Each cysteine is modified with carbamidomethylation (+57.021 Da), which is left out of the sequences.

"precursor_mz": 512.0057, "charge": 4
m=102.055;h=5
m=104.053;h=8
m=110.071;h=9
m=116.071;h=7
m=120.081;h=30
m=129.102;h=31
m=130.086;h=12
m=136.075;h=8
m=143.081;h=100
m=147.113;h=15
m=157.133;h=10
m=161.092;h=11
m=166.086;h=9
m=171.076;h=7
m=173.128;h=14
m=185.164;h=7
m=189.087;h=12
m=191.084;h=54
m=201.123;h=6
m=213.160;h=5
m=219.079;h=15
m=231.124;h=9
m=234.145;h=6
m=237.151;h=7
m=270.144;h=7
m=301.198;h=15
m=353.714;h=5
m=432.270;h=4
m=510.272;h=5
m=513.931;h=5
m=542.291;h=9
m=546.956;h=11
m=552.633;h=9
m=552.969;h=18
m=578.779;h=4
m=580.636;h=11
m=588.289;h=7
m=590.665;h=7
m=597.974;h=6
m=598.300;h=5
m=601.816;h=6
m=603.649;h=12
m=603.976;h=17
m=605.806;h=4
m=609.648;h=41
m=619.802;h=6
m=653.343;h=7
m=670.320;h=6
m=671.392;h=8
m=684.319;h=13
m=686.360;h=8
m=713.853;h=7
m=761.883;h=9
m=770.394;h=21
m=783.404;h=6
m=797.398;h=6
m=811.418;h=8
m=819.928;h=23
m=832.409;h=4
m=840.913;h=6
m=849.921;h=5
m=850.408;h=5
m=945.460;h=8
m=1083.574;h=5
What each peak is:
| m/z | ion |
|---|---|
| 147.113 | y1 +K |
| 234.145 | y2 +S |
| 945.460 | y8 |
| 578.779 | y10^2 +PN |
| 713.853 | y12^2 +RN |
| 770.394 | y13^2 +I |
| 513.931 | y13^3 |
| 819.928 | y14^2 +V |
| 546.956 | y14^3 |
| 580.636 | y15^3 +T |
| 609.648 | y16^3 +S |
| 219.079 | b2 +SM |
| 129.102 | y1-18 |
| 130.086 | y1-17 |
| 761.883 | y13-17^2 |
| 811.418 | y14-17^2 |
| 191.084 | a2 |
| 104.053 | imm. M |
| 120.081 | imm. F |
| 136.075 | imm. Y |
Candidates, best first:
- SMSTVIRNPNGGFRMYSK, 0.99
Molecular formula: C87H141N27O26S2
Calculated mass: 2043.9982 Da
Precursor mass error: -2.2 ppm
Intensity explained: 43%
Backbone bonds with an ion: 9 of 17
Protein match: Plasma membrane calcium-transporting ATPase 4 (ATP2B4, P23634)
Organism: Homo sapiens
Residues the ladder does not order: S1-M2, R7-N8, P9-N10, G11-Y16

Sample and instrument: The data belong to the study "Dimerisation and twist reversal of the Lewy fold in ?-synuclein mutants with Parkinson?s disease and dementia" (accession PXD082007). The sample comes from Homo sapiens. The sample: material: brain; extract: sarkosyl-insoluble fraction; method: label-free LC-MS/MS, Q Exactive Plus. Protease used: trypsin. Fragmented using HCD.